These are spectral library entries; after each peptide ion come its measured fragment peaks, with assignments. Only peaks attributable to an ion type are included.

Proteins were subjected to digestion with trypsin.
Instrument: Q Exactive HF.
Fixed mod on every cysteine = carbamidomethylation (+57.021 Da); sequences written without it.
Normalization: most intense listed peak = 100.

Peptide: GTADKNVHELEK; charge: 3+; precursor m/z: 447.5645
129.102; 100 = y1-H2O
130.086; 35 = y1-NH3
131.081; 50 = a2
141.066; 28 = b2-H2O
147.113; 35 = y1
159.076; 41 = b2
187.070; 11 = int(AD)
212.102; 9 = b3-H2O
215.139; 17 = int(EL-CO)
243.133; 10 = int(EL)
244.129; 8 = int(DK)
249.099; 7 = int(HE-H2O)
258.146; 14 = y2-H2O
267.109; 9 = int(HE)
276.154; 12 = y2
328.175; 6 = y5 2+
389.247; 9 = y3
394.875; 10 = y10 3+
412.211; 7 = b8 2+
428.558; 12 = y11 3+
441.561; 10 = prec-H2O 3+
467.725; 6 = b9-H2O 2+
476.728; 13 = b9 2+
498.775; 12 = y8 2+
500.275; 7 = y4-H2O
518.283; 16 = y4
556.290; 17 = y9 2+
582.805; 6 = y10-H2O 2+
591.809; 22 = y10 2+
655.342; 19 = y5
686.349; 6 = b7
754.403; 11 = y6
868.449; 19 = y7
Chance of being right: 0.99

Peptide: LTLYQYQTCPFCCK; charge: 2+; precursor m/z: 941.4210
129.102; 23 = y1-H2O
136.076; 49 = imm(Y)
147.113; 15 = y1
197.130; 33 = b2-H2O
215.139; 33 = b2
307.146; 23 = y2
310.213; 56 = b3-H2O
711.288; 100 = y5
871.326; 24 = y6
972.372; 51 = y7
1100.417; 24 = y8
1263.486; 27 = y9
1391.562; 22 = y10
1554.636; 23 = y11
Chance of being right: 0.99